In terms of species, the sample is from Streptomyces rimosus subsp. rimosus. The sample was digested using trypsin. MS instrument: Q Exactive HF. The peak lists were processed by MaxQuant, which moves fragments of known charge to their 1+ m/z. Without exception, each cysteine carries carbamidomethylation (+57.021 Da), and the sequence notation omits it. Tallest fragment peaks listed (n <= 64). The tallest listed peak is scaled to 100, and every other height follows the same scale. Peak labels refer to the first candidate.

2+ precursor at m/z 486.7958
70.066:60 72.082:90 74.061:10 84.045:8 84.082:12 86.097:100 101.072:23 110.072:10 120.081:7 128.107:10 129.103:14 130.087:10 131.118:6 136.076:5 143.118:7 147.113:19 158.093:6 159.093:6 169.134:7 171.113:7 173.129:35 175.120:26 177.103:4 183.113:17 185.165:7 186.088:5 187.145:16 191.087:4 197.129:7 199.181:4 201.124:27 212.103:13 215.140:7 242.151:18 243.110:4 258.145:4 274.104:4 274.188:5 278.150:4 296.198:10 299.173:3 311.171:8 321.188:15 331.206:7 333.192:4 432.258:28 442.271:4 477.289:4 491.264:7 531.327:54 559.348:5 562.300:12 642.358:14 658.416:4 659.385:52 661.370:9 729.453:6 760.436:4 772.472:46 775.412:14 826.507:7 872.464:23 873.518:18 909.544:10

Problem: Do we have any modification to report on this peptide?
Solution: No, none.

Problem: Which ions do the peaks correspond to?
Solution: y1 at 175.120, y2 at 274.188, y3 at 331.206, y4 at 432.258, y5 at 531.327, y6 at 659.385, y7 at 772.472, y8 at 873.518, b2 at 201.124, b4 at 442.271, y1-NH3 at 158.093, y6-NH3 at 642.358, y6-H2O^2+ at 321.188, b2-H2O at 183.113, b3-H2O at 296.198, a2 at 173.129, internal TL-CO at 187.145, internal TL-H2O at 197.129, internal TL at 215.140, internal LQ at 242.151, internal VTG at 258.145, Imm-V at 72.082, Imm-T at 74.061, Imm-Q-NH3 at 84.045, Imm-L/I at 86.097, Imm-Q at 101.072

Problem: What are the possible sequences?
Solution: VTLQVTGVR
Chance of being right: 99%